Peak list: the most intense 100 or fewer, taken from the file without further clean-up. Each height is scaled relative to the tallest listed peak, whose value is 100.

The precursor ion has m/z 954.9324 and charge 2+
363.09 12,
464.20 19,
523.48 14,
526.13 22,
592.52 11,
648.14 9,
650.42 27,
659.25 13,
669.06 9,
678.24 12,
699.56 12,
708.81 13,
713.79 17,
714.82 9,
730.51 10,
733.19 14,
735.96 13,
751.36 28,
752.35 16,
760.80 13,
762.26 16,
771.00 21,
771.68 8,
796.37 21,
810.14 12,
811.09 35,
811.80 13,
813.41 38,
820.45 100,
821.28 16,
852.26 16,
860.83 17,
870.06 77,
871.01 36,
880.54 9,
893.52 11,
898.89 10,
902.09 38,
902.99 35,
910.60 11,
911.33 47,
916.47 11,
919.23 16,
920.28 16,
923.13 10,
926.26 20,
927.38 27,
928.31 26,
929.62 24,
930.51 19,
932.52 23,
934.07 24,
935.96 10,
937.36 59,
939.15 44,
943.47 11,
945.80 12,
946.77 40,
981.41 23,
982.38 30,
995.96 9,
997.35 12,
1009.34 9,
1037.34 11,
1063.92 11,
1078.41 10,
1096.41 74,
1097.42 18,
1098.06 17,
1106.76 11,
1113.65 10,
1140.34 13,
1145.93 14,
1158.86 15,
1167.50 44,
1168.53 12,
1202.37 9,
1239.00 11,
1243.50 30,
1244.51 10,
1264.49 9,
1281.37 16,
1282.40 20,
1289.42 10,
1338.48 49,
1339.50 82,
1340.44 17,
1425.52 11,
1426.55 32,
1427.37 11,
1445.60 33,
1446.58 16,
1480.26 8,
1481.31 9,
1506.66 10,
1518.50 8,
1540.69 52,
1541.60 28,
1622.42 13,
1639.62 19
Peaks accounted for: 363.09 y_3, 464.20 y_4, 650.42 y_6, 751.36 y_7, 911.33 y_8, 982.38 y_9, 1096.41 y_10, 1167.50 y_11, 1282.40 y_12, 1339.50 y_13, 1426.55 y_14, 713.79 y_14^2, 1540.69 y_15, 771.00 y_15^2, 1639.62 y_16, 820.45 y_16^2, 870.06 y_17^2, 813.41 b_9, 927.38 b_10, 1445.60 b_15, 1078.41 y_10-H2O, 1264.49 y_12-H2O, 796.37 b_9-NH3, 981.41 b_11-NH3, 945.80 precursor-H2O^2, 946.77 precursor-NH3^2, 752.35 y_7 iso1, 1097.42 y_10 iso1, 1168.53 y_11 iso1, 1340.44 y_13 iso1, 1427.37 y_14 iso1, 1446.58 b_15 iso1, 1541.60 y_15 iso1
Putative peptide: AVVVNSGN[Deamidated]ANAC[Carbamidomethyl]TGETGMR [0.70]; alternatively AVVVN[Deamidated]SGNANAC[Carbamidomethyl]TGETGMR [0.20]
Organism: Eubacterium limosum | Precursor neutral mass: 1907.850 Da

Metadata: The sample analysed here came from Eubacterium limosum. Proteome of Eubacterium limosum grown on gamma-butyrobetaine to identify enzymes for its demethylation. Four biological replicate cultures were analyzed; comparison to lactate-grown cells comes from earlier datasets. The protease used was trypsin. Analysis was carried out on Orbitrap Fusion. Fragment masses are of low resolution, good to about 0.5 m/z.